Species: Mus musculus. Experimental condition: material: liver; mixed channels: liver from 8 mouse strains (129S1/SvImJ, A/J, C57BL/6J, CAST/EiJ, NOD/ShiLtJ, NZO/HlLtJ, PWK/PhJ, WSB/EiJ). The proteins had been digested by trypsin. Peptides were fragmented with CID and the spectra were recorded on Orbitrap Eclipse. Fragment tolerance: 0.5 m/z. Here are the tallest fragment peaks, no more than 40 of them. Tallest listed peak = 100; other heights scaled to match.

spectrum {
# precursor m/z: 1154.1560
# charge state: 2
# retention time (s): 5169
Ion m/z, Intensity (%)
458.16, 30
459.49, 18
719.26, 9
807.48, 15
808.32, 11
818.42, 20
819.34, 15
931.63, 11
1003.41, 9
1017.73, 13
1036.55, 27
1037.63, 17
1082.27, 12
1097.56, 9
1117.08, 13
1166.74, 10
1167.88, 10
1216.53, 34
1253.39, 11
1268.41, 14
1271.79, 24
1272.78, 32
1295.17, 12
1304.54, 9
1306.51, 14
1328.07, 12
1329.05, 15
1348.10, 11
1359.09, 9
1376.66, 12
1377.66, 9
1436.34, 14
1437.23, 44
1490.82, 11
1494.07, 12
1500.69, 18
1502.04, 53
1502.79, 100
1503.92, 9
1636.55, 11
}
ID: (+304.21)-VAAFDLDGVLALPSIAGAFR
P(correct): 60%
Interpreted peaks:
m/z 818.42: y8
m/z 931.63: y9
m/z 1036.55: b7
m/z 1037.63: b7 iso1
m/z 1097.56: y11-H2O
m/z 1271.79: y13
m/z 1376.66: b11
m/z 1377.66: b11 iso1